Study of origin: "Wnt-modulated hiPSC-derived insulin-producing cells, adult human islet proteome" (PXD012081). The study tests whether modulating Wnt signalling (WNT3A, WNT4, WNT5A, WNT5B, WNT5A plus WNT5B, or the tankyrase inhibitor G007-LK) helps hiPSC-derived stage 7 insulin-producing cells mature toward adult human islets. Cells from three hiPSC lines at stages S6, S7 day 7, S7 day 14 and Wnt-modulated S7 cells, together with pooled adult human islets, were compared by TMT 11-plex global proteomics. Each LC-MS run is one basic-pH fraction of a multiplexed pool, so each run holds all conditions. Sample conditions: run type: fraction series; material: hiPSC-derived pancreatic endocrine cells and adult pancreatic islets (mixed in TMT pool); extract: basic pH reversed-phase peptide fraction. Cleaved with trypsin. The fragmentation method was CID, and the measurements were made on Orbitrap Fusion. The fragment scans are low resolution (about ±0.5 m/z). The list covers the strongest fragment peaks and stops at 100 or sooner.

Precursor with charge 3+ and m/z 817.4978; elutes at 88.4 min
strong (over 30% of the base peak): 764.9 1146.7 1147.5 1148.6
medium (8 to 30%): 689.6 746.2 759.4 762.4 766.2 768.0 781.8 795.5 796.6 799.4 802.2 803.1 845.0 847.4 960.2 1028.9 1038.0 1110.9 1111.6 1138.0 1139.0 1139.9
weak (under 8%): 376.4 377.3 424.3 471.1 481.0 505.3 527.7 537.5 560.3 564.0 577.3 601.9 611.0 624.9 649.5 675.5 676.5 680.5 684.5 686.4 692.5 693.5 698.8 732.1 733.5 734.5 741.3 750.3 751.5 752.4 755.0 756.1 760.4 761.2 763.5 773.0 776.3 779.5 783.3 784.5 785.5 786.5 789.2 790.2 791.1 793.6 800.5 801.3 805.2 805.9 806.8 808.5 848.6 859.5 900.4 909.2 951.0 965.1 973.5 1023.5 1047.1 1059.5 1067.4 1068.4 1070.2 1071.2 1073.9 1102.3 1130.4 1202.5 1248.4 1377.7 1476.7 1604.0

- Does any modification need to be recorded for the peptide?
  Yes, the following: a TMT 6/10/11-plex tag on the N-terminus, a TMT 6/10/11-plex tag on K5, a TMT 6/10/11-plex tag on K11 and a TMT 6/10/11-plex tag on K12.

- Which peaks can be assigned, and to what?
  - y2 +K[+229.1629]K[+229.1629], 733.5
- y3 +N, 847.4
- y4 +I, 960.2
- y6²⁺ +EL, 601.9
- y8²⁺ +K[+229.1629]E, 845.0
- y10²⁺ +QE, 973.5
- b2 +[+229.1629]-FQ, 505.3
- b4 +QE, 762.4
- b6²⁺ +K[+229.1629]E, 624.9
- b7 +E, 1377.7
- b7²⁺, 689.6
- b8²⁺ +L, 746.2
- b9²⁺ +I, 802.2
- b10²⁺ +N, 859.5
- b11²⁺ or y11²⁺, 1038.0
- b4 M+1, 763.5

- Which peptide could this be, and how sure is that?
  [+229.1629]-FQQEK[+229.1629]EELINK[+229.1629]K[+229.1629] (confidence 99%)

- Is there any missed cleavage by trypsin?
  2 (after K5 and K11).

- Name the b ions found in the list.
  b2, b4, b6, b7, b8, b9 and b10.

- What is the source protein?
  DNA repair protein RAD50 (RAD50, Q92878), residues 922 to 933.